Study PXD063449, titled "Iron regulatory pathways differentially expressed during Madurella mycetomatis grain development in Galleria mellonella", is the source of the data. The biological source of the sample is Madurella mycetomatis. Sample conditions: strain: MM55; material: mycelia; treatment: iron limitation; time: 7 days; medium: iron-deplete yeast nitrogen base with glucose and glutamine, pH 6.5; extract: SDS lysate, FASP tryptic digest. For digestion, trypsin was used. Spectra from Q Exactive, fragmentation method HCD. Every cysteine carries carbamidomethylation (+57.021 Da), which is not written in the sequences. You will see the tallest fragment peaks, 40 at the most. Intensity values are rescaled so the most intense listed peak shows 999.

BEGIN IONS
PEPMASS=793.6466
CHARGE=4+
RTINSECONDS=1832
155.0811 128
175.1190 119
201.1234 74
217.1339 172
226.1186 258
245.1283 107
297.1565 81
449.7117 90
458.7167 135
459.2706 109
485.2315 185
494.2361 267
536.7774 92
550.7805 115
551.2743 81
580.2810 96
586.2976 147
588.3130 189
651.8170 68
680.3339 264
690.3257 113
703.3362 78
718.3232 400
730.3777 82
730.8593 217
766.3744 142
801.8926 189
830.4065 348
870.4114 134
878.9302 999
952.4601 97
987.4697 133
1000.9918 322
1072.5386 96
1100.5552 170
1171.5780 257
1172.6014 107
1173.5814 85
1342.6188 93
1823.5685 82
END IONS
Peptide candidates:
1) VETHNHPTAIAPFPGAATGSGGEIRDEGAVGR (secure, 99%)
Chemical formula: C135H211N43O46
Precursor error: +2.5 ppm
Intensity explained: 88%
Backbone bonds with an ion: 17 of 31
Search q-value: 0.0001
Protein: Phosphoribosylformylglycinamidine synthase (MMYC01_209723, A0A175VPN0)
Protein positions: 302-333
Measured neutral mass: 3170.557 Da
Order not shown by the fragments: V1-H6, P7-T8, S20-R25, G28-G31
Explained peaks: 155.0811 = internal PG, 175.1190 = y1, 201.1234 = a2, 217.1339 = internal PF-CO, 226.1186 = internal PGA, 245.1283 = internal PF, 297.1565 = internal PGAA, 449.7117 = b8-H2O++, 458.7167 = b8++, 459.2706 = y5, 485.2315 = b9-H2O++, 494.2361 = b9++, 550.7805 = b10++, 586.2976 = b11++, 588.3130 = y6, 651.8170 = y13++, 680.3339 = y14++, 703.3362 = y7, 718.3232 = b6, 730.8593 = y15++, 766.3744 = y16++, 801.8926 = y17++, 830.4065 = y18++, 870.4114 = y19-NH3++, 878.9302 = y19++, 952.4601 = y20++, 987.4697 = b9, 1000.9918 = y21++, 1100.5552 = b10, 1171.5780 = b11, 1342.6188 = y14-NH3